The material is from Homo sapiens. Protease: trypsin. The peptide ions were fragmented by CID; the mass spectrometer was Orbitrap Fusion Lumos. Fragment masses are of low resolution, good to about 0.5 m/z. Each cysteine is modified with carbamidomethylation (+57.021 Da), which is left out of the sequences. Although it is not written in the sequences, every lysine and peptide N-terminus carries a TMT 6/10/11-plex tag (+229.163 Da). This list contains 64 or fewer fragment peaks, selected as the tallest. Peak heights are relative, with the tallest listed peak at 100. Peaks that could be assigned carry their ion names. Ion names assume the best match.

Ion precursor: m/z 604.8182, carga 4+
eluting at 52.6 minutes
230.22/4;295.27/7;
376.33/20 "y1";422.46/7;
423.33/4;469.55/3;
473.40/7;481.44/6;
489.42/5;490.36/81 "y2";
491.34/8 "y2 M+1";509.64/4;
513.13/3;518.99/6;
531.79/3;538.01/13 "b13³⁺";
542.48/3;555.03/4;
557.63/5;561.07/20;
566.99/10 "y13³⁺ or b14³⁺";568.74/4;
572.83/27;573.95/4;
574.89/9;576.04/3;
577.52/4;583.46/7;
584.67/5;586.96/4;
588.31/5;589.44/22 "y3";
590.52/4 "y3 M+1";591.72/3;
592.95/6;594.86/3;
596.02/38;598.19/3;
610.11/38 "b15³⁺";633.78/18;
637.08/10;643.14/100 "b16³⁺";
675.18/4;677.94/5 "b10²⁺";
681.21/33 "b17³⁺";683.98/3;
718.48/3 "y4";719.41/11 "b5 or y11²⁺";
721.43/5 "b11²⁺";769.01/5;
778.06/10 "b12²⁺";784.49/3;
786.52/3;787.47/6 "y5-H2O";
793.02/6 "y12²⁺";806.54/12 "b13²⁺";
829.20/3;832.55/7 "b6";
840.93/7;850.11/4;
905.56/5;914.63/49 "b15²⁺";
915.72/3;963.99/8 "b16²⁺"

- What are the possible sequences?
  SEDSALFTHHSLGSEVNK
P(correct): 0.99

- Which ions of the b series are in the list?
  b6, b10, b11, b12, b13, b15, b16 and b17.

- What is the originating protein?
  DNA endonuclease RBBP8 (RBBP8, Q99708), residues 379 to 396.

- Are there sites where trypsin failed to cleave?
  Zero missed sites.

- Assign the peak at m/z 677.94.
  The signal at m/z 677.94 is annotated b10²⁺: the first 10 residues (SEDSALFTHH), charge 2+.